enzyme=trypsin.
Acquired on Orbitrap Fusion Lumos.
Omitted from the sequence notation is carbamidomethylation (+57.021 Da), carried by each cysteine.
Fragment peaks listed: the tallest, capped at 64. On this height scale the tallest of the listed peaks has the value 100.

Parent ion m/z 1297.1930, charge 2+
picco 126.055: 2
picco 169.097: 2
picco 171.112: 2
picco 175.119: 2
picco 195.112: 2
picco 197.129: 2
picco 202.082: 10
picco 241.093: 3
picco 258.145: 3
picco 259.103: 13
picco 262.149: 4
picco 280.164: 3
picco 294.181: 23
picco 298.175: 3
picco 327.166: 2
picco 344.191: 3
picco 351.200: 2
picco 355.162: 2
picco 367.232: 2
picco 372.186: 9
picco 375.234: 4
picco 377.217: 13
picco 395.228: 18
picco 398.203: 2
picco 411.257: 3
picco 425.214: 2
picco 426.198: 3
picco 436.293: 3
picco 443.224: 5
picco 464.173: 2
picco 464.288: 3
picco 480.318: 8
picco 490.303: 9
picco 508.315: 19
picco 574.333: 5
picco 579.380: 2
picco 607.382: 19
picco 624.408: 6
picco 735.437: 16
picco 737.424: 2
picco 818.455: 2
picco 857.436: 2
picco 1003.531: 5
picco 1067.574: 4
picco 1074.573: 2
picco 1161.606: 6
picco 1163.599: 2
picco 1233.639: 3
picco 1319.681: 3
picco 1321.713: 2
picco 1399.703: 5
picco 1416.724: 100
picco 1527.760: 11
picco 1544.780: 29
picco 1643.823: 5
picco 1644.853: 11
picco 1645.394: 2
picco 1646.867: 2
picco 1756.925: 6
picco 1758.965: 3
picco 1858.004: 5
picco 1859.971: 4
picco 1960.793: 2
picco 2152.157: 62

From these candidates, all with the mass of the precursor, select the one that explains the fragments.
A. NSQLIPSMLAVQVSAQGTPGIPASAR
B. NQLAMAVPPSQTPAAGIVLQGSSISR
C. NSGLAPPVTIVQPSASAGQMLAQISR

C fits best. Matched b and y ions stand at 3 for A, 4 for B and 17 for C.

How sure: 0.99
Fragment ions: 169.097 (internal-AP), 171.112 (internal-GL), 175.119 (y1), 195.112 (internal-PP), 197.129 (internal-PV), 202.082 (b2), 241.093 (b3-H2O), 258.145 (internal-SGL), 259.103 (b3), 262.149 (y2), 280.164 (internal-PVT-H2O), 294.181 (internal-PPV), 298.175 (internal-PVT), 344.191 (a4), 355.162 (b4-NH3), 372.186 (b4), 375.234 (y3), 395.228 (internal-PPVT), 411.257 (internal-PVTI), 425.214 (b5-H2O), 426.198 (b5-NH3), 443.224 (b5), 508.315 (internal-PPVTI), 574.333 (y5), 607.382 (internal-PPVTIV), 818.455 (y7), 1003.531 (y9), 1067.574 (y21-NH3(2+)), 1074.573 (y10), 1161.606 (y11), 1319.681 (y13), 1399.703 (y14-NH3), 1416.724 (y14), 1527.760 (y15-NH3), 1544.780 (y15), 1756.925 (y17), 1858.004 (y18)